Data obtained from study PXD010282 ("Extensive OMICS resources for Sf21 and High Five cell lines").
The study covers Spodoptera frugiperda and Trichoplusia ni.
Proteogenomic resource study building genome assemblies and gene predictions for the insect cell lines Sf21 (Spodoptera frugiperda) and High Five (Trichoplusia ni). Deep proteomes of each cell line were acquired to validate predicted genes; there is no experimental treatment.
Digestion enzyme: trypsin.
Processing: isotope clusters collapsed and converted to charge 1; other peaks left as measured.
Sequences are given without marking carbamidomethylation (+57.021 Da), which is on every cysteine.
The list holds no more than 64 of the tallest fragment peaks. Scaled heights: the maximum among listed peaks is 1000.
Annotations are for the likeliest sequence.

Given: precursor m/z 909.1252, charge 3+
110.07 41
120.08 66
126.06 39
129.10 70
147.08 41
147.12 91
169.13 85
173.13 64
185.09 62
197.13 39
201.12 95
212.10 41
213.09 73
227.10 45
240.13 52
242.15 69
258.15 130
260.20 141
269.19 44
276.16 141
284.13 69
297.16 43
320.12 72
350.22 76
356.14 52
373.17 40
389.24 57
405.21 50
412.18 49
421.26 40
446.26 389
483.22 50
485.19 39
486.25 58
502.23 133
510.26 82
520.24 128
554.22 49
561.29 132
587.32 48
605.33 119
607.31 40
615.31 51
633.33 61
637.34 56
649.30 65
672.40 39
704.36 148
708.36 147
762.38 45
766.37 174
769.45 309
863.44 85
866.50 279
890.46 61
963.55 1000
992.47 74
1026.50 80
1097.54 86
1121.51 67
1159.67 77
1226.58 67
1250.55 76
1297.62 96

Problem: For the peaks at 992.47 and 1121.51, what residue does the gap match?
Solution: The gap equals 129.04 and corresponds to glutamate (E), which has a residue mass of 129.04.

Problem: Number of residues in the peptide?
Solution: Peptide length = 25 residues.

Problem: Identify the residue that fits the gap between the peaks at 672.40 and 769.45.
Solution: The separation is 97.05, consistent with proline (P) at residue mass 97.05.

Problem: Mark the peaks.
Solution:
| m/z | ion |
|---|---|
| 963.55 | y9 |
| 769.45 | y7 |
| 866.50 | y8 |
| 766.37 | b7 |
| 260.20 | y2 |
| 201.12 | TV internal |
| 147.12 | y1 |
| 169.13 | PV-CO internal |
| 510.26 | PPTVD internal |
| 1159.67 | y11 |
| 1250.55 | b11 |
| 350.22 | b3 |
| 992.47 | b9 |
| 1121.51 | b10 |
| 173.13 | TV-CO internal |
| 185.09 | SP internal |
| 637.34 | b6 |
| 356.14 | EPE internal |
| 227.10 | EP internal |
| 110.07 | H immonium |
| 421.26 | b4 |
| 607.31 | PPPTVD internal |
| 485.19 | EPEE internal |
| 197.13 | PV internal |
| 672.40 | y6 |

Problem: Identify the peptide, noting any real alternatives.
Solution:
1) LVHATDEPEEEQTSPVPPPPTVDIK - 0.99

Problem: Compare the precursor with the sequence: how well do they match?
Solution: Referenced to the computed m/z of 909.1237, the error is +1.6 ppm.